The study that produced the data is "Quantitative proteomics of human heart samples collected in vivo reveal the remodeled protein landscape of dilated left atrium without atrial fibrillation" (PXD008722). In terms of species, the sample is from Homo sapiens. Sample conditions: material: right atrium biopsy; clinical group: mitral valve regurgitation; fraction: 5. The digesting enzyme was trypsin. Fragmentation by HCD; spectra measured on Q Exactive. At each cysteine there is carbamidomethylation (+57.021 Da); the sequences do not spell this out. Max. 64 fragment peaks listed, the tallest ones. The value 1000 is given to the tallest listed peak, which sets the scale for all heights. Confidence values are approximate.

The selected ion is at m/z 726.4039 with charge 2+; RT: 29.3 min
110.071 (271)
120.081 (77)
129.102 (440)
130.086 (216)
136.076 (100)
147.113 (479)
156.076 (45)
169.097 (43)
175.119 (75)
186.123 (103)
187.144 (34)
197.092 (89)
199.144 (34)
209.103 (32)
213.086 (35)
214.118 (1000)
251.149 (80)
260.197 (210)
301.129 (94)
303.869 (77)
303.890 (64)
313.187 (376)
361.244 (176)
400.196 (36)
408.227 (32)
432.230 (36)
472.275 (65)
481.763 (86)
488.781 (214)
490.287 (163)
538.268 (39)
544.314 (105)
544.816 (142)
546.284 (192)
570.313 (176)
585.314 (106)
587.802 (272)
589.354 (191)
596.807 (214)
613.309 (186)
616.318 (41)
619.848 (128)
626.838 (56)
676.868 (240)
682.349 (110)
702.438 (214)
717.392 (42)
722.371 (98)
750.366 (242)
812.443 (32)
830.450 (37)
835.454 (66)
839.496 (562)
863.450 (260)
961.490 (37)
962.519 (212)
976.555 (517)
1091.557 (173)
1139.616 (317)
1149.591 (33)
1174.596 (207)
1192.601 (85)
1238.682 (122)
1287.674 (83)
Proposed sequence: VNVYHHLVETLK - very high, 99%
Formula: C67H106N18O18
Theoretical neutral mass: 1450.7932 Da
Precursor error: -0.0 ppm
Matched intensity: 89%
Bond coverage: 11 of 11
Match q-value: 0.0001
From protein: Glutathione hydrolase 5 proenzyme (GGT5, P36269)
Protein positions: 316-327
Residues the ladder does not order: none
Peak labels: 147.113: y(1) | 260.197: y(2) | 361.244: y(3) | 490.287: y(4) | 589.354: y(5) | 702.438: y(6) | 839.496: y(7) | 976.555: y(8) | 488.781: y(8)^2 | 1139.616: y(9) | 570.313: y(9)^2 | 1238.682: y(10) | 619.848: y(10)^2 | 676.868: y(11)^2 | 214.118: b(2) | 313.187: b(3) | 613.309: b(5) | 750.366: b(6) | 863.450: b(7) | 432.230: b(7)^2 | 962.519: b(8) | 481.763: b(8)^2 | 1091.557: b(9) | 546.284: b(9)^2 | 1192.601: b(10) | 596.807: b(10)^2 | 129.102: y(1)-H2O | 130.086: y(1)-NH3 | 472.275: y(4)-H2O | 197.092: b(2)-NH3 | 1174.596: b(10)-H2O | 587.802: b(10)-H2O^2 | 1287.674: b(11)-H2O | 186.123: a(2) | 585.314: a(5) | 722.371: a(6) | 835.454: a(7) | 717.392: precursor-H2O^2 | 251.149: internal HL | 301.129: internal YH | 400.196: internal VYH | 110.071: H immonium | 136.076: Y immonium